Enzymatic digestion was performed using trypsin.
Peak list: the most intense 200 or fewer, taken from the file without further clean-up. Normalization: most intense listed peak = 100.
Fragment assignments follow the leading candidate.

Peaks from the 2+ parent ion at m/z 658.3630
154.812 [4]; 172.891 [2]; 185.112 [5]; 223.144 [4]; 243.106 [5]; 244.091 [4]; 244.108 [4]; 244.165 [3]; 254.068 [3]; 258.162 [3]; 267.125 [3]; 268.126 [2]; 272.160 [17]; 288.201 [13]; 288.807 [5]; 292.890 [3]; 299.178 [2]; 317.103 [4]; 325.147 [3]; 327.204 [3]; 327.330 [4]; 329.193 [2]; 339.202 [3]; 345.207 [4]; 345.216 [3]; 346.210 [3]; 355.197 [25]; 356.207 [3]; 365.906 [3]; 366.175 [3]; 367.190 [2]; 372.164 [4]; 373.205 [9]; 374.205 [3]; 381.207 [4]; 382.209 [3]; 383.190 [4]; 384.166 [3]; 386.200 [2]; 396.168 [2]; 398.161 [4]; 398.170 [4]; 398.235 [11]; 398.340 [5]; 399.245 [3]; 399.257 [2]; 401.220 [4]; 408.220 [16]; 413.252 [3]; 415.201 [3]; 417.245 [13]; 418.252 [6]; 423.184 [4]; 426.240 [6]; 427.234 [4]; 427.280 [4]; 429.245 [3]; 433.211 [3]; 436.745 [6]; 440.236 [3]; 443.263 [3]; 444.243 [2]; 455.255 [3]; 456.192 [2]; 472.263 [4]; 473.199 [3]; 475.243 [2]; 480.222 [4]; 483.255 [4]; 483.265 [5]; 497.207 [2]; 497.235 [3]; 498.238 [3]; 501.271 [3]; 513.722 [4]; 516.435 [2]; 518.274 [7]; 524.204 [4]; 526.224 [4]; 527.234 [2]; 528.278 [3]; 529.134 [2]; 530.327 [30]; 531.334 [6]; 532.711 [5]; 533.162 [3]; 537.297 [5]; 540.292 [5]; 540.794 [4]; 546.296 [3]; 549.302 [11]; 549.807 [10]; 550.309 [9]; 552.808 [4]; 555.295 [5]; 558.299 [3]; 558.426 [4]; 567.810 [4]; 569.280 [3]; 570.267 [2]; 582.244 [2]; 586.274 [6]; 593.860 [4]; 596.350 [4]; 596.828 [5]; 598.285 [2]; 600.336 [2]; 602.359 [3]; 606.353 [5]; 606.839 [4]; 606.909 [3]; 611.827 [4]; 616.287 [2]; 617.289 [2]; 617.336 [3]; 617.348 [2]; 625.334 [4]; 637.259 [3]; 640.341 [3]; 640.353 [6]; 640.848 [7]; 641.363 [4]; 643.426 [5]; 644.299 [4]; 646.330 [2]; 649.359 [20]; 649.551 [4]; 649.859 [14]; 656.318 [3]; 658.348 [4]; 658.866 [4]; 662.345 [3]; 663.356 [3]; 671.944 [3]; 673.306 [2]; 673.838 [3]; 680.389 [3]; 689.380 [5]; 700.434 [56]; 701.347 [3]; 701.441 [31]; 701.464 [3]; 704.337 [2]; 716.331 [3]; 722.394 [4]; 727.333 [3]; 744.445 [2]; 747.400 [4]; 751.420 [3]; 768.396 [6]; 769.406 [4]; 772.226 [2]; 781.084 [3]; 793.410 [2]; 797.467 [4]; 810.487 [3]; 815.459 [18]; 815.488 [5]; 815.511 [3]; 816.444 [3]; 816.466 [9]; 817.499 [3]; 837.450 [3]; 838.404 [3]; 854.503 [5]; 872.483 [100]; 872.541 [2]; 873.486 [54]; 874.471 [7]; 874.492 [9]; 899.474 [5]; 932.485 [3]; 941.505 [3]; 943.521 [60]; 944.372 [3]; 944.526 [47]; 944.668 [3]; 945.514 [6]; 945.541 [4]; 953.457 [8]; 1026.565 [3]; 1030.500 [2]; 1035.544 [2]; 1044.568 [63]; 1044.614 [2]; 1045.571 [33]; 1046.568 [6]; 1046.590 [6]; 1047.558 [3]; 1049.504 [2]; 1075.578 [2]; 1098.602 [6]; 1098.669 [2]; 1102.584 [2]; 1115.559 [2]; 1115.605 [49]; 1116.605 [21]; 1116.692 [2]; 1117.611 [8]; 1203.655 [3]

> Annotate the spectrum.
y2 +LR at 288.201, y3 +E at 417.245, y4 +I at 530.327, y6 +GL at 700.434, y7 +D at 815.459, y8 +G at 872.483, y8^2 at 436.745, y9 +A at 943.521, y9^2 at 472.263, y10 +T at 1044.568, y11 +A at 1115.605, y11^2 at 558.299, b3 +SLA at 272.160, b4 +T at 373.205, b5 +A at 444.243, b6 +G at 501.271, b7 +D at 616.287, b8 +G at 673.306, b10 +LI at 899.474, y10-H2O at 1026.565, y11-H2O^2 at 549.302, b4-H2O at 355.197, b6-H2O at 483.255, b7-H2O at 598.285, b9-H2O at 768.396, a3 at 244.165, p-H2O^2 at 649.359, internal AGD at 244.091, b4 isotope at 374.205, y3 isotope at 418.252, y4 isotope at 531.334, y11-H2O^2 isotope at 549.807, y11-H2O^2 2nd isotope at 550.309, p-H2O^2 isotope at 649.859, y6 isotope at 701.441, b9-H2O isotope at 769.406, y8 isotope at 873.486, y8 2nd isotope at 874.492, y9 isotope at 944.526, y10 isotope at 1045.571, y10 2nd isotope at 1046.568, y11 isotope at 1116.605, y11 2nd isotope at 1117.611

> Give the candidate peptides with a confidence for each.
SLATAGDGLIELR
Estimated probability: 99%

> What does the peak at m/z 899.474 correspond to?
m/z: 899.474 | Ion: b10 | Description: the first 10 residues (SLATAGDGLI), charge 1+

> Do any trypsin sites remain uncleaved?
Count: 0.